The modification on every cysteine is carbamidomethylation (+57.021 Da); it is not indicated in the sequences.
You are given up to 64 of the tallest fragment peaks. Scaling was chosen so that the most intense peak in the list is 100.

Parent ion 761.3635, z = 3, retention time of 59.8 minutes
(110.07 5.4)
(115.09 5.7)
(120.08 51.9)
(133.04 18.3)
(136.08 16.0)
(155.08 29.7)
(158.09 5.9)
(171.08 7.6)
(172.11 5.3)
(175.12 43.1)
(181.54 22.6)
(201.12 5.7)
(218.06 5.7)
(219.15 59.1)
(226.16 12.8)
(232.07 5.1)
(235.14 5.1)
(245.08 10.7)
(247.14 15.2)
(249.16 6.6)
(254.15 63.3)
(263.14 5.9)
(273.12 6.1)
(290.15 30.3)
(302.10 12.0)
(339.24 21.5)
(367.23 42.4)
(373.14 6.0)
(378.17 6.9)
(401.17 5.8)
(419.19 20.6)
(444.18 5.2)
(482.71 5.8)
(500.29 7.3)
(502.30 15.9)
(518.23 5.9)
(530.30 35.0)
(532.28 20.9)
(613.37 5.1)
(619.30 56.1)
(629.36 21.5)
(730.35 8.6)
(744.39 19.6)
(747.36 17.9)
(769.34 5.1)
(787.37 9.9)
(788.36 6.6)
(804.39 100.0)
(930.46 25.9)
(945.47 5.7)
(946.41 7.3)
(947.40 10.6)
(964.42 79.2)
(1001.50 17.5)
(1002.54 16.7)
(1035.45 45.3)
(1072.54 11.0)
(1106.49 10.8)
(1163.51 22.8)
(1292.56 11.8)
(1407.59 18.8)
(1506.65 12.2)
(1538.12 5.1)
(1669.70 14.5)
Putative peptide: FVPGVIYVDEGAACGQSLEDR (confidence 99%)
Chemical formula: C99H152N26O34S
Mass error: +0.1 ppm
Share of listed intensity explained: 82%
Cleavages seen: 17 of 20
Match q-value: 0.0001
Taxon: Mus musculus
Residues the ladder does not order: F1-V2, P3-V5
Ions assigned:
(110.07 5.4) unknown
(115.09 5.7) unknown
(120.08 51.9) imm F
(133.04 18.3) imm C(cam)
(136.08 16.0) imm Y
(155.08 29.7) int. PG
(158.09 5.9) y1-NH3
(171.08 7.6) unknown
(172.11 5.3) unknown
(175.12 43.1) y1
(181.54 22.6) unknown
(201.12 5.7) int. SL
(218.06 5.7) int. CG
(219.15 59.1) a2
(226.16 12.8) unknown
(232.07 5.1) int. AC
(235.14 5.1) int. YV-CO
(245.08 10.7) int. DE
(247.14 15.2) b2
(249.16 6.6) unknown
(254.15 63.3) int. VPG
(263.14 5.9) int. YV
(273.12 6.1) y2-NH3
(290.15 30.3) y2
(302.10 12.0) int. DEG
(339.24 21.5) unknown
(367.23 42.4) int. PGVI
(373.14 6.0) int. DEGA
(378.17 6.9) int. YVD
(401.17 5.8) int. VDEG
(419.19 20.6) y3
(444.18 5.2) unknown
(482.71 5.8) y8^2+
(500.29 7.3) b5
(502.30 15.9) unknown
(518.23 5.9) y9^2+
(530.30 35.0) int. PGVIY
(532.28 20.9) y4
(613.37 5.1) b6
(619.30 56.1) y5
(629.36 21.5) int. PGVIYV
(730.35 8.6) y6-NH3
(744.39 19.6) unknown
(747.36 17.9) y6
(769.34 5.1) unknown
(787.37 9.9) y7-NH3
(788.36 6.6) unknown
(804.39 100.0) y7
(930.46 25.9) unknown
(945.47 5.7) unknown
(946.41 7.3) y8-H2O
(947.40 10.6) y8-NH3
(964.42 79.2) y8
(1001.50 17.5) unknown
(1002.54 16.7) unknown
(1035.45 45.3) y9
(1072.54 11.0) unknown
(1106.49 10.8) y10
(1163.51 22.8) y11
(1292.56 11.8) y12
(1407.59 18.8) y13
(1506.65 12.2) y14
(1538.12 5.1) unknown
(1669.70 14.5) y15

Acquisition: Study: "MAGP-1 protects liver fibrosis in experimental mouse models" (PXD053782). The sample was prepared from Mus musculus. Recorded for this sample: material: liver extracellular matrix scaffold; genotype: wild type (Mfap2+/+ littermate); treatment: carbon tetrachloride (CCl4) injection; time: 8 weeks of CCl4; extract: decellularized insoluble matrix, in-solution digest. Enzyme used for proteolysis: trypsin. Measured on LTQ Orbitrap Elite (HCD).